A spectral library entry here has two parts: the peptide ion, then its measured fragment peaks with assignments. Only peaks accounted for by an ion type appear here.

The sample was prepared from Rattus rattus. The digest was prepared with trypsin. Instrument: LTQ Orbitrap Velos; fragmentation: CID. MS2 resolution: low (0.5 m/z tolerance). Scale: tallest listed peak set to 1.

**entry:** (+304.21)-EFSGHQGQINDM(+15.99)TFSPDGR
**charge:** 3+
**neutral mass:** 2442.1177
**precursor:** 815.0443
232.12, 0.22 <y2> / 431.87, 0.12 <b5++>
434.32, 0.30 <b1> / 444.28, 0.29 <y4>
495.88, 0.41 <b6++> / 524.42, 0.27 <b7++>
531.23, 0.44 <y5> / 581.35, 0.16 <b2>
588.41, 0.88 <b8++> / 644.98, 0.36 <b9++>
678.39, 0.31 <y6> / 679.42, 0.09 <y6 13C>
702.08, 0.39 <b10++> / 707.49, 0.09 <b4-H2O>
725.51, 0.25 <b4> / 726.46, 0.09 <b4 13C>
759.72, 0.82 <b11++> / 779.41, 0.29 <y7>
862.48, 1.00 <b5> / 863.51, 0.36 <b5 13C>
874.67, 0.20 <b13-H2O++> / 883.67, 0.14 <b13++>
926.43, 0.32 <y8> / 927.59, 0.13 <y8 13C>
948.21, 0.11 <b14-H2O++> / 957.15, 0.16 <b14++>
990.60, 0.21 <b6> / 1041.56, 0.19 <y9>
1106.84, 0.41 <b17++> / 1155.50, 0.42 <y10>
1156.53, 0.23 <y10 13C> / 1175.64, 0.09 <b8>
1268.57, 0.15 <y11> / 1269.52, 0.10 <y11 13C>
1453.62, 0.14 <y13> / 1454.65, 0.09 <y13 13C>
Assignment confidence: almost certain, 99%

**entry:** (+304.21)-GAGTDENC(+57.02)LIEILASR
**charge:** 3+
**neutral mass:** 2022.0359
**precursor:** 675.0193
262.21, 0.17 <y2> / 315.26, 0.07 <y3-H2O>
333.31, 0.50 <y3> / 428.40, 0.05 <y4-H2O>
433.36, 0.06 <b2> / 446.35, 0.38 <y4>
447.36, 0.08 <y4 13C> / 541.49, 0.04 <y5-H2O>
546.41, 0.05 <b8-H2O++> / 555.42, 0.71 <b8++>
559.44, 0.34 <y5> / 560.43, 0.09 <y5 13C>
603.01, 0.05 <b9-H2O++> / 611.97, 0.43 <b9++>
688.50, 0.67 <y6> / 689.50, 0.19 <y6 13C>
706.51, 0.06 <b5> / 733.12, 0.79 <b11++>
783.55, 0.06 <y7-H2O> / 789.71, 0.99 <b12++>
801.62, 0.45 <y7> / 802.62, 0.15 <y7 13C>
835.51, 0.06 <b6> / 846.28, 1.00 <b13++>
881.79, 0.68 <b14++> / 914.70, 0.12 <y8>
915.82, 0.06 <y8 13C> / 925.27, 0.17 <b15++>
949.52, 0.05 <b7> / 1109.54, 0.14 <b8>
1110.58, 0.06 <b8 13C> / 1222.56, 0.16 <b9>
1223.61, 0.09 <b9 13C> / 1335.66, 0.04 <b10>
Assignment confidence: almost certain, 99%

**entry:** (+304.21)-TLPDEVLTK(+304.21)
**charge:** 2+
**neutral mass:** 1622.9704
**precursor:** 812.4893
406.33, 0.18 <b1> / 447.39, 0.05 <y5++>
451.40, 0.17 <y1> / 491.36, 0.08 <a2>
501.36, 0.22 <b2-H2O> / 519.36, 0.35 <b2>
520.35, 0.05 <b2 13C> / 552.36, 0.14 <y2>
665.53, 0.15 <y3> / 713.49, 0.06 <b4-H2O>
731.55, 0.26 <b4> / 732.61, 0.07 <b4 13C>
764.59, 0.12 <y4> / 860.51, 0.17 <b5>
861.56, 0.05 <b5 13C> / 875.62, 0.06 <y5-H2O>
893.67, 0.20 <y5> / 894.66, 0.08 <y5 13C>
941.62, 0.03 <b6-H2O> / 959.61, 0.16 <b6>
960.64, 0.08 <b6 13C> / 1008.64, 0.03 <y6>
1072.66, 0.18 <b7> / 1073.69, 0.08 <b7 13C>
1105.71, 1.00 <y7> / 1106.70, 0.35 <y7 13C>
1155.63, 0.09 <b8-H2O> / 1173.67, 0.07 <b8>
1218.75, 0.20 <y8> / 1219.71, 0.11 <y8 13C>
Assignment confidence: almost certain, 99%

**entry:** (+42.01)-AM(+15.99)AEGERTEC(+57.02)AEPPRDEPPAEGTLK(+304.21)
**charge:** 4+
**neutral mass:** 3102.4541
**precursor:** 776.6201
261.13, 0.08 <b2> / 451.33, 1.00 <y1>
452.33, 0.21 <y1 13C> / 461.14, 0.10 <b4>
564.41, 0.38 <y2> / 597.45, 0.08 <b10++>
665.54, 0.12 <y3> / 697.52, 0.13 <b12++>
704.54, 0.20 <y4-H2O> / 722.55, 0.20 <y4>
723.66, 0.11 <y4 13C> / 856.00, 0.13 <y13++>
904.52, 0.09 <y6-H2O or b8> / 994.75, 0.81 <b17++>
1033.46, 0.20 <b9> / 1034.50, 0.13 <b9 13C>
1043.26, 0.22 <b18++> / 1127.29, 0.51 <b20++>
1191.81, 0.38 <b21++> / 1393.54, 0.29 <b12>
1394.51, 0.13 <b12 13C>
Assignment confidence: almost certain, 99%